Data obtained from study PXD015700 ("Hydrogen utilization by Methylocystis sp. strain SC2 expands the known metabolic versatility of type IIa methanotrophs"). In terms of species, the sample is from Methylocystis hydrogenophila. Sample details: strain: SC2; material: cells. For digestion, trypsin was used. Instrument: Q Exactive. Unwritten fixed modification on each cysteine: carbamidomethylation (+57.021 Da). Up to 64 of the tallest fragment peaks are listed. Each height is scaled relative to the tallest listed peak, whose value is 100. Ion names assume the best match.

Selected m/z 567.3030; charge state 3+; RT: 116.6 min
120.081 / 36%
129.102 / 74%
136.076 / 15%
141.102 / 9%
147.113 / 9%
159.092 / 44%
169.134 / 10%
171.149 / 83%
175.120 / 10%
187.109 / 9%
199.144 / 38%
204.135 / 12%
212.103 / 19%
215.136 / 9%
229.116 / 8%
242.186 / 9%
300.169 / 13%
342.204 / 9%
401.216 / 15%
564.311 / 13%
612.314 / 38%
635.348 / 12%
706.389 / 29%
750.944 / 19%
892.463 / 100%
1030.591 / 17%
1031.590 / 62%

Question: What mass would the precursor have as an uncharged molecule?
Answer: 1698.887 Da, calculated as (m/z − 1.00728) × 3.

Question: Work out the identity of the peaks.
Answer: 175.120 (y1 +R), 564.311 (y4 +FIE), 635.348 (y5 +A), 706.389 (y6 +A), 892.463 (y7 +W), 300.169 (b2 +IW), 401.216 (b3 +T), 612.314 (b5 +PN), 212.103 (internal-PN), 120.081 (imm. F), 159.092 (imm. W)

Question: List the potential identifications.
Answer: {"IWTPNPVWAAFIER": "near certain"}

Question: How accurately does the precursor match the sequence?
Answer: By calculation the m/z is 567.3033, which means an error of -0.6 ppm.

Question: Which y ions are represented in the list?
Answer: y1, y4, y5, y6 and y7.

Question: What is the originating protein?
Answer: DSP-PTPase phosphatase fused to NAD+ Kinase domain-containing protein (F7D13_05085, A0ABX6EF94, Methylocystis rosea), residues 134 to 147.

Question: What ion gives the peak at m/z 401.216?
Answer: At m/z 401.216 the ion is b3, which denotes the first 3 residues (IWT), charge 1+.